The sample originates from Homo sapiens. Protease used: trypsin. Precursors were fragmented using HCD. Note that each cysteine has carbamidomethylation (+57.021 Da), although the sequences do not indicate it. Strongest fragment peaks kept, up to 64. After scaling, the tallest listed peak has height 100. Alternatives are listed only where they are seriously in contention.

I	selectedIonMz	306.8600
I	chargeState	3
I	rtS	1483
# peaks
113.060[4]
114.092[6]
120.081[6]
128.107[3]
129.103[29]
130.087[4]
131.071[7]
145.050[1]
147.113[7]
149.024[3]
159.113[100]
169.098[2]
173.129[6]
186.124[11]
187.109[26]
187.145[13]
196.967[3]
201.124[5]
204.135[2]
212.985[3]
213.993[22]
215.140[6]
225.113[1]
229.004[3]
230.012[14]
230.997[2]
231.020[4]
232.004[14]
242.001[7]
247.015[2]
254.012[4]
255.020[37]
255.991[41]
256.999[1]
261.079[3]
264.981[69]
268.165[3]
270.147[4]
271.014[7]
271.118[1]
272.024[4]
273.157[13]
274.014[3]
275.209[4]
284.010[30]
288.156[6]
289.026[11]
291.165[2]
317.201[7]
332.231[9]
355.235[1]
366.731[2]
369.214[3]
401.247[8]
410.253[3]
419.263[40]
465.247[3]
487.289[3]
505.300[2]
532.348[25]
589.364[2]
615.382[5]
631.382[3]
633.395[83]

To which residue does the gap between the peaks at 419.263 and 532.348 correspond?
The observed gap, 113.085, agrees with the residue mass of leucine or isoleucine (L/I), 113.084.

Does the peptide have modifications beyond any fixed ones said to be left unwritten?
No, none to report.

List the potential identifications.
- VSVTLSGKK: almost certain

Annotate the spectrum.
147.113: y1
275.209: y2
332.231: y3
419.263: y4
532.348: y5
633.395: y6
317.201: y6²⁺
410.253: y8²⁺
187.109: b2
129.103: y1-H2O
130.087: y1-NH3
615.382: y6-H2O
169.098: b2-H2O
268.165: b3-H2O
369.214: b4-H2O
159.113: a2
173.129: int. VT-CO
186.124: int. GK
187.145: int. TL-CO
201.124: int. VT
215.140: int. TL
270.147: int. SVT-H2O
273.157: int. SGK
288.156: int. SVT

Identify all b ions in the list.
b2.

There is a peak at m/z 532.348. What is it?
m/z 532.348 is labelled y5, which refers to the last 5 residues (LSGKK), charge 1+.